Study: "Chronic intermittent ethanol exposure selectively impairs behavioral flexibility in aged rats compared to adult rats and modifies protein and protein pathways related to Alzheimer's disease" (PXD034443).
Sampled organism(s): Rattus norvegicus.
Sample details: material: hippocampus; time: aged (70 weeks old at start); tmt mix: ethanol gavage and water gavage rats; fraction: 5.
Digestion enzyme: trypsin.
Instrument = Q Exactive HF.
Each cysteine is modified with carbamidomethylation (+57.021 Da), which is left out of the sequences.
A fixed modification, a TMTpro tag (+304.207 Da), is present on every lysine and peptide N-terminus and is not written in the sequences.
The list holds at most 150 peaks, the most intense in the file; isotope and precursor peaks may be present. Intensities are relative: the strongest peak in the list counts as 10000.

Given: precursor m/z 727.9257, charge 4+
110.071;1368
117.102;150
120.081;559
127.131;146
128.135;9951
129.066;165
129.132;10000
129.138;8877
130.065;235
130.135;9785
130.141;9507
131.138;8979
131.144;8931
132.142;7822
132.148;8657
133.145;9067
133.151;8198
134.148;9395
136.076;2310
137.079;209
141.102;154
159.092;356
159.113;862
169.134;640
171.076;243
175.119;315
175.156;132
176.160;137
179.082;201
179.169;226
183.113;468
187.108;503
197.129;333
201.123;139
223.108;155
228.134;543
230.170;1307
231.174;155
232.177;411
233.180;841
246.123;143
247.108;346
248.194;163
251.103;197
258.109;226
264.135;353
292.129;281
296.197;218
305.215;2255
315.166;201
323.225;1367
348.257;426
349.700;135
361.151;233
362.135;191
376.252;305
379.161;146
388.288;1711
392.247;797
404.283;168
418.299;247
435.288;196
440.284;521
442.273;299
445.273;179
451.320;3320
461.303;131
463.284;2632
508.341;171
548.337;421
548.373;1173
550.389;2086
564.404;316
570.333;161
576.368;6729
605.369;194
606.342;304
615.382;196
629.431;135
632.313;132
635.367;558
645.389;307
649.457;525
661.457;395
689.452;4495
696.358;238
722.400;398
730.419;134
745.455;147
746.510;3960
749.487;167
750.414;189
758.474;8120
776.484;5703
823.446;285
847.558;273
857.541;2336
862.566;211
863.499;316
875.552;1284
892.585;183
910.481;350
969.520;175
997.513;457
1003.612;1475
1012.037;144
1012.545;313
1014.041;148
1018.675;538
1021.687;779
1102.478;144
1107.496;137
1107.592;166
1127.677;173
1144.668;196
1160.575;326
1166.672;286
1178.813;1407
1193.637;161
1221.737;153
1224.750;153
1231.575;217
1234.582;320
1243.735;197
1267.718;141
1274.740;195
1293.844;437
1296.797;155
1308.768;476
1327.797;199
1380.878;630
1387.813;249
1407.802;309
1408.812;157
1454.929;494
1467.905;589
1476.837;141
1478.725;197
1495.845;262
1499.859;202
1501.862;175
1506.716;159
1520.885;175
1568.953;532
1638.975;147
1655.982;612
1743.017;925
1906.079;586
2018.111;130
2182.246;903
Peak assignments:
127.131 → reporter
128.135 → reporter
129.132 → reporter
129.138 → reporter
130.135 → reporter
130.141 → reporter
131.138 → reporter
131.144 → reporter
132.142 → reporter
132.148 → reporter
133.145 → reporter
133.151 → reporter
134.148 → reporter
136.076 → Y immonium
137.079 → Y immonium iso1
159.113 → internal SV-CO
169.134 → internal PV-CO
183.113 → internal LS-H2O
187.108 → internal SV
197.129 → internal PV
201.123 → internal LS
223.108 → internal YS-CO
228.134 → internal VQ
251.103 → internal YS
264.135 → internal QY-CO
292.129 → internal QY
296.197 → internal PVV
305.215 → intact tag
315.166 → internal SVQ
361.151 → internal QYS-H2O
379.161 → internal QYS
392.247 → b1
435.288 → a2
445.273 → b2-H2O
451.320 → y1
463.284 → b2
548.337 → internal DK
548.373 → a3
550.389 → y2
576.368 → b3
629.431 → internal KPV
635.367 → internal SDK
645.389 → internal DKP
649.457 → y3
661.457 → a4
689.452 → b4
722.400 → internal SSDK
746.510 → y4
758.474 → b5-H2O
776.484 → b5
847.558 → a6
857.541 → b6-H2O
863.499 → y11-NH3(2+)
875.552 → b6
1003.612 → b7
1166.672 → b8
1178.813 → y5
1293.844 → y6
1380.878 → y7
1467.905 → y8
1568.953 → y9
1655.982 → y10
1743.017 → y11
1906.079 → y12
Proposed peptide: SALLSVQYSSTSSDKPVVK [high, 99%]
PTMs: only the fixed ones
Mass error: -0.1 ppm
Intensity explained: 87%
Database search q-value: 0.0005
Neutral mass: 2907.674 Da